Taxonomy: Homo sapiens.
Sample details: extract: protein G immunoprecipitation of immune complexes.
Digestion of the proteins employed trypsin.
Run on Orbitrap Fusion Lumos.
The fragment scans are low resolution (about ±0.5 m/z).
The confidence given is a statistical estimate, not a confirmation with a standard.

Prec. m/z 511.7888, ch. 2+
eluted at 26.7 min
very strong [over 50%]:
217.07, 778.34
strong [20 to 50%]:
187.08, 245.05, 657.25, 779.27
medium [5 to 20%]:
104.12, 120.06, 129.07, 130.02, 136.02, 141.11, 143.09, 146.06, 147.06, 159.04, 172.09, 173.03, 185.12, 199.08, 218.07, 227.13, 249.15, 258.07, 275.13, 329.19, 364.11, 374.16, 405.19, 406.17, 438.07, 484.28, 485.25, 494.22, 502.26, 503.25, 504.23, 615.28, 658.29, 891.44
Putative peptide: MIYLQVQK
Assignment confidence: confident, 99%
Chemical formula: C47H79N11O12S; Calculated monoisotopic mass: 1021.5630 Da; Cleavages seen: 7 of 7; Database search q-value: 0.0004; Protein's organism: Homo sapiens; Precursor neutral mass: 1021.563 Da
Assignments:
y1-18 129.07
imm. Y 136.02
y1 147.06
a2 217.07
b2-18 227.13
b2 245.05
y2-17 258.07
y2 275.13
y3 374.16
y4-17 485.25
y4 502.26
y5 615.28
y6 778.34
y6 iso1 779.27
y7 891.44